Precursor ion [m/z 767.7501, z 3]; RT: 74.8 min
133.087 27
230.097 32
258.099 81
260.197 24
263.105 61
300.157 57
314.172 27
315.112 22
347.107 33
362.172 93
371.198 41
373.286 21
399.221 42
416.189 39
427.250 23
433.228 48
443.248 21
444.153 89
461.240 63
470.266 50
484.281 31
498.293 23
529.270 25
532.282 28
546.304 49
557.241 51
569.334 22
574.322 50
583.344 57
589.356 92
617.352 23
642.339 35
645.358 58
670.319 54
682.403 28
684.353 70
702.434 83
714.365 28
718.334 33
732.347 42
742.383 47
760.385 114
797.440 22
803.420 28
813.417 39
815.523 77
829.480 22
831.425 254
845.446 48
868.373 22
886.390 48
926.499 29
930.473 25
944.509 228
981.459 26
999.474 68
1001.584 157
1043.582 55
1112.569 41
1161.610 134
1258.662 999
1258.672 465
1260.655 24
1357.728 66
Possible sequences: {"FDVVLADALVPC[Carbamidomethyl]GELLSELLK": "99%"}
Modified residues: carbamidomethylation on C12 | Precursor mass error: -2.3 ppm | Explained intensity: 53% | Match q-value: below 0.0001 | Neutral mass: 2300.228 Da
Identified fragments: 260.197 (y2), 263.105 (b2), 300.157 (internal LAD), 314.172 (internal DVV), 315.112 (internal PC[Carbamidomethyl]G), 362.172 (b3), 373.286 (y3), 399.221 (internal VLAD), 443.248 (internal ELLS), 444.153 (internal PC[Carbamidomethyl]GE), 461.240 (b4), 557.241 (internal PC[Carbamidomethyl]GEL), 574.322 (b5), 589.356 (y5), 645.358 (b6), 670.319 (internal PC[Carbamidomethyl]GELL), 702.434 (y6), 742.383 (b7-H2O), 760.385 (b7), 813.417 (b8-H2O), 815.523 (y7), 831.425 (b8), 926.499 (b9-H2O), 944.509 (b9), 1001.584 (y9), 1043.582 (b10), 1161.610 (y10), 1258.672 (y11), 1357.728 (y12)

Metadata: The protease used was trypsin.